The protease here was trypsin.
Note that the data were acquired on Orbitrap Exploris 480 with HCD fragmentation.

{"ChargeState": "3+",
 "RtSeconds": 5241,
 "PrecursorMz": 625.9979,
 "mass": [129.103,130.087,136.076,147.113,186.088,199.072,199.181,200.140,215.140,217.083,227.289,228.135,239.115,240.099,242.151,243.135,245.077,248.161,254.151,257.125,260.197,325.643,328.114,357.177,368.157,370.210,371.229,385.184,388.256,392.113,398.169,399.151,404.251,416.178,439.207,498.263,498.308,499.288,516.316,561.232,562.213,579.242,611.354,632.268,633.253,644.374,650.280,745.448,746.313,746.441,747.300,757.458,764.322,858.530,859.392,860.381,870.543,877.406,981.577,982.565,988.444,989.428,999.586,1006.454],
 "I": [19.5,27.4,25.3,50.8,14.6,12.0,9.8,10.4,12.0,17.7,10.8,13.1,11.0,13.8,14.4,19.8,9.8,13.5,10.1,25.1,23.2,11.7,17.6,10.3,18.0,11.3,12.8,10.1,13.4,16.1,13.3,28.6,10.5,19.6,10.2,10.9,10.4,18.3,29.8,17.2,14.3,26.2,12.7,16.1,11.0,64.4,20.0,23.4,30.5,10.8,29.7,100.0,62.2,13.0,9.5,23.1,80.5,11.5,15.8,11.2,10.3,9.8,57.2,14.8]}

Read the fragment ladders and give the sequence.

The neutral mass of the precursor (m/z 625.9979, 3+) is 1874.972 Da.

Start at 19.018 (water plus a proton) and follow the y series from the C-terminus:
y1 147.113: +128.095 = K
y2 260.197: +113.084 = L/I
y3 388.256: +128.059 = Q
y4 516.316: +128.060 = Q
y5 644.374: +128.058 = Q
y6 757.458: +113.084 = L/I
y7 870.543: +113.085 = L/I
y8 999.586: +129.043 = E
How far from the last y ion to MH+? 876.39 = an unresolved gap

b series, N-terminal end first, starting from the mass of a proton (1.007):
b(n) 416.178: +415.171 = an unresolved gap
b(n) 579.242: +163.064 = Y
b(n) 650.280: +71.038 = A
b(n) 764.322: +114.042 = N
b(n) 877.406: +113.084 = L/I
b(n) 1006.454: +129.048 = E

The steps fix {415.171}YANLELLQQQLK, where a mass stands for residues that they leave open. Each L may be isoleucine.

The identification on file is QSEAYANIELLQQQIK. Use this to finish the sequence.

Gap 415.171 -> QSEA (415.170)
The whole peptide comes to 1874.974 Da, against 1874.972 measured.

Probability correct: 0.99
Assigned peaks: 129.103 = y1-H2O, 130.087 = y1-NH3, 136.076 = imm(Y), 147.113 = y1, 186.088 = AN internal, 199.072 = b2-NH3, 200.140 = NI-CO internal, 215.140 = IE-CO internal, 217.083 = SE internal, 228.135 = NI internal, 242.151 = LQ internal, 243.135 = IE internal, 257.125 = QQ internal, 260.197 = y2, 328.114 = b3-NH3, 357.177 = NIE internal, 370.210 = LQQ internal, 371.229 = y3-NH3, 385.184 = QQQ internal, 388.256 = y3, 398.169 = b4-H2O, 399.151 = b4-NH3, 416.178 = b4, 498.308 = y4-H2O, 499.288 = y4-NH3, 516.316 = y4, 561.232 = b5-H2O, 562.213 = b5-NH3, 579.242 = b5, 632.268 = b6-H2O, 633.253 = b6-NH3, 644.374 = y5, 650.280 = b6, 746.313 = b7-H2O, 747.300 = b7-NH3, 757.458 = y6, 764.322 = b7, 859.392 = b8-H2O, 860.381 = b8-NH3, 870.543 = y7, 877.406 = b8, 981.577 = y8-H2O, 982.565 = y8-NH3, 988.444 = b9-H2O, 989.428 = b9-NH3, 999.586 = y8, 1006.454 = b9